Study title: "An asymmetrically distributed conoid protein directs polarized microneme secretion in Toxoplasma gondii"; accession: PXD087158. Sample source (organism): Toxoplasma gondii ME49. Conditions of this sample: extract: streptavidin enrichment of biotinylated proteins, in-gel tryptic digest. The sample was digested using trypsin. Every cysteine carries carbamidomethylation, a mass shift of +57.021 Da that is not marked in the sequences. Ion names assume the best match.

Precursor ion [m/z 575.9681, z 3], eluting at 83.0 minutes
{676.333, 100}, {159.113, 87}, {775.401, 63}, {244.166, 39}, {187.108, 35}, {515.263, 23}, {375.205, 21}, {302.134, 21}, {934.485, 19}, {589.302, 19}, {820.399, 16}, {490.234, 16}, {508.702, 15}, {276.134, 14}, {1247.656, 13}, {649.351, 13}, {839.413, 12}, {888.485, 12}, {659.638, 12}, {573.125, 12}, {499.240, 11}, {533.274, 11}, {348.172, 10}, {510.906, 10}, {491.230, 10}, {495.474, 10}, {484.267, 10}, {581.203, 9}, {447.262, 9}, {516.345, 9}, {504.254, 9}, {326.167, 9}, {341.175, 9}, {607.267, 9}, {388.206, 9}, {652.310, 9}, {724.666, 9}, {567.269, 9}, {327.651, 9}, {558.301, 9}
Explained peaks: 244.17 = y2+ | 375.21 = y3+ | 490.23 = y4+ | 589.30 = y5+ | 676.33 = y6+ | 775.40 = y7+ | 388.21 = y7++ | 888.49 = y8+ | 187.11 = b2+ | 533.27 = b5+ | 515.26 = b5-H2O+ | 820.40 = b8-H2O+ | 159.11 = a2+ | 276.13 = internal-FQ | 302.13 = internal-SVD
Best hit: SVFQAFGTIVSVDMPK (0.99)
Molecular formula: C79H124N18O23S
Theoretical neutral mass: 1724.8807 Da
Error: +1.0 ppm
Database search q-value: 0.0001
Protein match: RNA recognition motif-containing protein (TGME49_202770, A0A125YU00)
Organism: Toxoplasma gondii
Measured neutral mass: 1724.882 Da